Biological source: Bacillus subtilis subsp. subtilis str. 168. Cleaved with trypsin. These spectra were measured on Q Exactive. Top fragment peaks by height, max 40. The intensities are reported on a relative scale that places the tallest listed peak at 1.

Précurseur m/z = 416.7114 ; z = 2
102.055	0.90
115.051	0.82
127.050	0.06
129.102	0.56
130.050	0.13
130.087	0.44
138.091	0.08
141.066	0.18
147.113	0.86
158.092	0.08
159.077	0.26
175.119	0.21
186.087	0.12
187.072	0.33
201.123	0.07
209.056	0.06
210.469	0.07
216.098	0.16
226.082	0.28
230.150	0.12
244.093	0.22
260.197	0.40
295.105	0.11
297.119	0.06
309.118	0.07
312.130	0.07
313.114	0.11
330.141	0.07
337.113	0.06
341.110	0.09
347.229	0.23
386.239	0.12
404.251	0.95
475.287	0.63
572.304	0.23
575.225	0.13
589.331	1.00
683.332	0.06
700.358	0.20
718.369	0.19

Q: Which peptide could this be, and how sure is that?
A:
* GGENAGSLK (0.99)

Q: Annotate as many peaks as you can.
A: 589.33 y6, 404.25 y4, 102.06 imm E, 147.11 y1, 115.05 b2, 475.29 y5, 129.10 y1-H2O, 130.09 y1-NH3, 260.20 y2, 187.07 internal GE, 226.08 b3-H2O, 159.08 internal GE-CO, 572.30 y6-NH3, 347.23 y3, 244.09 b3, 700.36 y7-H2O, 718.37 y7, 216.10 a3, 186.09 internal NA, 386.24 y4-H2O, 341.11 b4-NH3, 158.09 internal NA-CO, 201.12 internal SL, 330.14 internal NAGS